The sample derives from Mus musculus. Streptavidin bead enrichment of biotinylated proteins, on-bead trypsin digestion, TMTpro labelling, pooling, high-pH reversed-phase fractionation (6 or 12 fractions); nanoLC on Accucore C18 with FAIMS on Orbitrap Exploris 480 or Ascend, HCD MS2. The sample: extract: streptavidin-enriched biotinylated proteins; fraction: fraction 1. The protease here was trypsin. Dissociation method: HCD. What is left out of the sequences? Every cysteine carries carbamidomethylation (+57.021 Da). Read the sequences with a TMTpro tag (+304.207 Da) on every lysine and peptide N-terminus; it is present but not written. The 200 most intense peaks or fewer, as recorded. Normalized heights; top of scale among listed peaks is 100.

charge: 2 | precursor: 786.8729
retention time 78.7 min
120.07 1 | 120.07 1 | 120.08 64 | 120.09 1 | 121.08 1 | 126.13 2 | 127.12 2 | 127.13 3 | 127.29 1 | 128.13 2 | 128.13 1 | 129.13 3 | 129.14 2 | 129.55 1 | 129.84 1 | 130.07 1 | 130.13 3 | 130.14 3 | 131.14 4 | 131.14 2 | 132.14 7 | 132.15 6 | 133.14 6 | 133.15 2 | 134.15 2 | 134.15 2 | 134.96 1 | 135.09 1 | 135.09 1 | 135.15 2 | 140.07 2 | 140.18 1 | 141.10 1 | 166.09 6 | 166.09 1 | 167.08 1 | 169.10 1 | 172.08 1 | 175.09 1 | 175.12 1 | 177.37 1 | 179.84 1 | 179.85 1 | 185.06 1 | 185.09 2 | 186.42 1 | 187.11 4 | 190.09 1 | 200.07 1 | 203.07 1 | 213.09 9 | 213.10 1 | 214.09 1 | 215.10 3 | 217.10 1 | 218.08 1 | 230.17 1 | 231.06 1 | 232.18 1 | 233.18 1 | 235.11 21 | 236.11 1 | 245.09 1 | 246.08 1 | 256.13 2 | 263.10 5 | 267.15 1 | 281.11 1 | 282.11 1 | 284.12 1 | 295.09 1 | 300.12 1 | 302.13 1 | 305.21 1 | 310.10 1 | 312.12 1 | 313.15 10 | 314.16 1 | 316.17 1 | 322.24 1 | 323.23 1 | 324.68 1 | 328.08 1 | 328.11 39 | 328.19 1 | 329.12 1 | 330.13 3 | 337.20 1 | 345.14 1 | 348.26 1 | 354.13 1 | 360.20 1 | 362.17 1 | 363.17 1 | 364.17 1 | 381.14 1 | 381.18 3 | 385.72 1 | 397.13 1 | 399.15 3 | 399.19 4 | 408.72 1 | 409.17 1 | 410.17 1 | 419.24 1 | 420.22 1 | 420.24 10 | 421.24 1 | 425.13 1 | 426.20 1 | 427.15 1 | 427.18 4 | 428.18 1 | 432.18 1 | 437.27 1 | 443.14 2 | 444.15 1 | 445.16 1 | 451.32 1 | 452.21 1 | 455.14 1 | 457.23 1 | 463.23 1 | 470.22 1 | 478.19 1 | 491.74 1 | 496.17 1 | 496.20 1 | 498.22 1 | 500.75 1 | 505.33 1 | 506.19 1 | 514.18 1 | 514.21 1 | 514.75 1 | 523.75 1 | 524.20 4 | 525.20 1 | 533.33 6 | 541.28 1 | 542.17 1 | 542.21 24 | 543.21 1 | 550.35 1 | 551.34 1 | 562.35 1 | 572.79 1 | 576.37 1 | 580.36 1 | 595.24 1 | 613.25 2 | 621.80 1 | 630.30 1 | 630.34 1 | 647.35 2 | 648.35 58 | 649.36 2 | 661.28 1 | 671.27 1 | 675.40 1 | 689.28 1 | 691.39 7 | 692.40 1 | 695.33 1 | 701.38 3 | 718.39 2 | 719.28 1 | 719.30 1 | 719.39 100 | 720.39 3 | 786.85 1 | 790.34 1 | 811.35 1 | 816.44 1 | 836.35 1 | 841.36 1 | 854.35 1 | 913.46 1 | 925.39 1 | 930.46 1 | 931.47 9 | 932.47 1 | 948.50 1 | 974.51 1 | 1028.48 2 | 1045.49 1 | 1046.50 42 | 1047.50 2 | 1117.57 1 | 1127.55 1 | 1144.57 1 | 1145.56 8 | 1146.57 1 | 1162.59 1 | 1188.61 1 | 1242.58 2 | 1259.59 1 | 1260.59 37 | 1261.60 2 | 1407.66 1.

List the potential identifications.
1. DLDAPDDVDFF	99%

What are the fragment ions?
120.08 Imm-F, 121.08 Imm-F isotope, 126.13 reporter ion, 127.12 reporter ion, 127.13 reporter ion, 128.13 reporter ion, 128.13 reporter ion, 129.13 reporter ion, 129.14 reporter ion, 130.13 reporter ion, 130.14 reporter ion, 131.14 reporter ion, 131.14 reporter ion, 132.14 reporter ion, 132.15 reporter ion, 133.14 reporter ion, 133.15 reporter ion, 134.15 reporter ion, 134.15 reporter ion, 135.15 reporter ion, 141.10 int AP-CO, 166.09 y1, 169.10 int AP, 185.09 int PD-CO, 187.11 int DV-CO, 203.07 int DD-CO, 213.09 int PD, 214.09 int PD isotope, 215.10 int DV, 231.06 int DD, 235.11 int DF-CO, 236.11 int DF-CO isotope, 263.10 int DF, 284.12 int DAP, 305.21 cleaved tag, 313.15 y2, 314.16 y2 isotope, 328.11 int PDD, 329.12 int PDD isotope, 330.13 int DDV, 362.17 int VDF, 399.15 int DAPD, 410.17 y3-H2O, 420.24 b1, 421.24 b1 isotope, 427.18 int PDDV, 445.16 int DDVD, 505.33 a2, 533.33 b2, 542.21 int PDDVD, 543.21 int PDDVD isotope, 630.34 b3-H2O, 648.35 b3, 649.36 b3 isotope, 689.28 int PDDVDF, 691.39 a4, 692.40 a4 isotope, 701.38 b4-H2O, 719.39 b4, 720.39 b4 isotope, 816.44 b5, 836.35 y7-H2O, 854.35 y7, 913.46 b6-H2O, 925.39 y8, 931.47 b6, 932.47 b6 isotope, 1028.48 b7-H2O, 1046.50 b7, 1047.50 b7 isotope, 1117.57 a8, 1127.55 b8-H2O, 1145.56 b8, 1146.57 b8 isotope, 1242.58 b9-H2O, 1260.59 b9, 1261.60 b9 isotope, 1407.66 b10